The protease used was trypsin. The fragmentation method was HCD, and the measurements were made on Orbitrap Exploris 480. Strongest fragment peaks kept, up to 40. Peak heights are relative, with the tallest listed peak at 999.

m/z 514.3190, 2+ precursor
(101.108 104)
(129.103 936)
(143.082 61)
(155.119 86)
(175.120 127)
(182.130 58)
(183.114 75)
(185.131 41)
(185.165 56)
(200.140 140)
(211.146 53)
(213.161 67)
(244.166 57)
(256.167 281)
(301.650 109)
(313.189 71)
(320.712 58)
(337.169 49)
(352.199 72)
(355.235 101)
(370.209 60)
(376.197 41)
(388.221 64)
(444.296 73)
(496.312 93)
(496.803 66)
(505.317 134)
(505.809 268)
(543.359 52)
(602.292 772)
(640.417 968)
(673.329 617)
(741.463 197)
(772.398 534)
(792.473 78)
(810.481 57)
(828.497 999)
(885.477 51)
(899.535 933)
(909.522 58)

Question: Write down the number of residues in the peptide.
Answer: Its length is 10 residues.

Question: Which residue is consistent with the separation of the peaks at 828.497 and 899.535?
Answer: The spacing of 71.038 matches alanine (A), whose residue mass is 71.037.

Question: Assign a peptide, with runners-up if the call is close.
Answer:
- KASTPVGIVR (very strong)

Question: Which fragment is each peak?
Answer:
101.108 a1
175.120 y1
182.130 b2-18
183.114 b2-17
185.165 int. IV-28
200.140 b2
213.161 int. IV
320.712 y6^2
370.209 b4-18
388.221 b4
444.296 y4
505.317 parent-18^2
505.809 parent-17^2
543.359 y5
640.417 y6
741.463 y7
810.481 y8-18
828.497 y8
899.535 y9

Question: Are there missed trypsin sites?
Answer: 1 (after K1).

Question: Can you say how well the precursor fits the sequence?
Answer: Referenced to the computed m/z of 514.3166, the error is +4.7 ppm.